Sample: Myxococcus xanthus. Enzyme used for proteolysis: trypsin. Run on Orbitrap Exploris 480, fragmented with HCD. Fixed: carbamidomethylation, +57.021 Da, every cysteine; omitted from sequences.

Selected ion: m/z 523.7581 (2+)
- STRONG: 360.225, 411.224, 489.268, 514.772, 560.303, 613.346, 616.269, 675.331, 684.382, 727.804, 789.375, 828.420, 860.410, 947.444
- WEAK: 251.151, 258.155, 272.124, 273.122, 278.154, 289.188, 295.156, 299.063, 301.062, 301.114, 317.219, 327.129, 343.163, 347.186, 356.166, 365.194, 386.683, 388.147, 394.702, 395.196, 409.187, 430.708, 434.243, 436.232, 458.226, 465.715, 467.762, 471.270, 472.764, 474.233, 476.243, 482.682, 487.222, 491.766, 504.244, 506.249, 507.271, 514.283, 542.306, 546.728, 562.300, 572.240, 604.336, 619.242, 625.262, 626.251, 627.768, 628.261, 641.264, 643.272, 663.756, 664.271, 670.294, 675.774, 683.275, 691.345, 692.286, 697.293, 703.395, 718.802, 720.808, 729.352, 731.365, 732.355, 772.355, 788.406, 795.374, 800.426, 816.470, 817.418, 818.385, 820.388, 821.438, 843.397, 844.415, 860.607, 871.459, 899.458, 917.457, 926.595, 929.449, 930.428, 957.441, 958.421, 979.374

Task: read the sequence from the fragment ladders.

The precursor is at m/z 523.7581, its charge is 2+, and its neutral mass is 1045.502 Da.

The y series is read from the C-terminus and starts from water plus a proton (19.018):
y 289.188: +270.170 = an unassigned stretch
y 360.225: +71.037 = A
y 489.268: +129.043 = E
y 560.303: +71.035 = A
y 675.331: +115.028 = D
y 789.375: +114.044 = N
y 860.410: +71.035 = A
y 947.444: +87.034 = S
MH+ minus the last y ion: 99.06 = V

Sequence with mass gaps: VSANDAEA[gap 270.170].

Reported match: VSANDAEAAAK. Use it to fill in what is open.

270.170 = AAK (calculated 270.169)
Whole peptide: calculated 1045.504 Da, measured 1045.502.

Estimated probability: 99%
Fragment assignments: y3 = 289.188, y4 = 360.225, y5 = 489.268, y6 = 560.303, y7 = 675.331, y8 = 789.375, y8^2 = 395.196, y9 = 860.410, y9^2 = 430.708, y10 = 947.444, y10^2 = 474.233, b5 = 487.222, y8-17 = 772.355, y8-17^2 = 386.683, y9-17 = 843.397, y10-18 = 929.449, y10-17 = 930.428, y10-17^2 = 465.715, internal AEA = 272.124, internal SAN = 273.122, internal AND = 301.114, internal AEAA = 343.163, internal SAND = 388.147